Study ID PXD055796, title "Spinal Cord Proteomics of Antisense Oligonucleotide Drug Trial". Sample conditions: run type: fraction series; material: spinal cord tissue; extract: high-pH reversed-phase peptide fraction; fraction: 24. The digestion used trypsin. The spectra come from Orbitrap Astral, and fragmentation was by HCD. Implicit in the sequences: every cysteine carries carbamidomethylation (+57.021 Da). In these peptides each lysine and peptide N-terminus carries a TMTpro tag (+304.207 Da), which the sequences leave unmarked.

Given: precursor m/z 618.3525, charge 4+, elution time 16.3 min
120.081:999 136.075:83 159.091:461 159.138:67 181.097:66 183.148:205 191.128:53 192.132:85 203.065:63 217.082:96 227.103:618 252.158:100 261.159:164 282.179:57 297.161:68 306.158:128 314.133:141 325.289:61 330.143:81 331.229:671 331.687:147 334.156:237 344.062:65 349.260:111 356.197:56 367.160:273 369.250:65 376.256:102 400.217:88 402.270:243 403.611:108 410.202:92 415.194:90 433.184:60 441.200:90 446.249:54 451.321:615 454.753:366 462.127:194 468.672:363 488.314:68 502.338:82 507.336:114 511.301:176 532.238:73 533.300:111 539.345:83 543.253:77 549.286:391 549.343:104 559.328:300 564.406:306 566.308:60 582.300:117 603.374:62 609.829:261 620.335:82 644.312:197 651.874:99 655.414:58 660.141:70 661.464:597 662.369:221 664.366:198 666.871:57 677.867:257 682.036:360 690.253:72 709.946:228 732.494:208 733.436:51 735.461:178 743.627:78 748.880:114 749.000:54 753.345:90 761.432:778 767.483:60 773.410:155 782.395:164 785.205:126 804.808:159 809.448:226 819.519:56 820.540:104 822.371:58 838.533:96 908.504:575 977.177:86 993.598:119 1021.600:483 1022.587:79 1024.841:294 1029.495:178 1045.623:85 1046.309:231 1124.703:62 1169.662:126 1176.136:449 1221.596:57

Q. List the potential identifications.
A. EDLVFIFWAPESAPLK - secure

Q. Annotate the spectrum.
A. 120.081: imm F; 159.091: imm W; 282.179: int(APL); 314.133: int(PES); 331.229: y3++; 451.321: y1+; 549.286: b2+; 564.406: y2+; 651.874: y9++; 661.464: y3+; 662.369: b3+; 732.494: y4+; 761.432: b4+; 819.519: y5+; 908.504: b5+; 993.598: a6+; 1021.600: b6+; 1045.623: y7+

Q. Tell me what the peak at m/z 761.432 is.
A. The ion at m/z 761.432 is b4+, corresponding to the first 4 residues (EDLV), charge 1+.

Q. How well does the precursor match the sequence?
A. The calculated m/z comes out at 618.3524, for an error of +0.2 ppm.

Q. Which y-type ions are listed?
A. y1, y2, y3, y4, y5, y7 and y9.